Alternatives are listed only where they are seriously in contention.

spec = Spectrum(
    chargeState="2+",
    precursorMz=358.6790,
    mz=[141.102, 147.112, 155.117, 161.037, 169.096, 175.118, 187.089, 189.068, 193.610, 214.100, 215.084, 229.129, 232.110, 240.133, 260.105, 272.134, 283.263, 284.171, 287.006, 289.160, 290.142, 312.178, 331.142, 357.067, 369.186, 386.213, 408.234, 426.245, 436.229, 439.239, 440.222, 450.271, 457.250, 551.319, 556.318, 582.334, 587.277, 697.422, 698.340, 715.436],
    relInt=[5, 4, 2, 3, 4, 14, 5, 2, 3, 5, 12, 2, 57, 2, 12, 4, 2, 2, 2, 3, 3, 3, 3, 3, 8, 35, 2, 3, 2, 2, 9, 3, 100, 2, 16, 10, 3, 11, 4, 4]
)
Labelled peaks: 175.118 y1; 289.160 y3; 386.213 y4; 193.610 y4^2; 457.250 y5; 229.129 y5^2; 189.068 b1; 260.105 b2; 331.142 b3; 272.134 y3-NH3; 369.186 y4-NH3; 440.222 y5-NH3; 232.110 a2; 141.102 internal-AP-CO; 169.096 internal-AP; 240.133 internal-AAP
Candidate peptides:
1) (+57.02)-MAAPGGR - fairly confident, 85%
2) other - doubtful, 15%
Elemental formula: C28H49N11O9S
Calculated mass: 715.3435 Da
Mass error: -0.1 ppm
Explained intensity: 71%
Neutral mass: 715.343 Da
Residues the ladder does not order: none

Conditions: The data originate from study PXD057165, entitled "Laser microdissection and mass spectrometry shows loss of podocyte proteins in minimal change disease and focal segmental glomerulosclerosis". Taxon: Homo sapiens. Sample details: material: kidney glomeruli (laser-microdissected, FFPE biopsy); clinical group: control (time zero kidney transplant). Proteins were cut into peptides with trypsin. Instrument for these spectra: Q Exactive.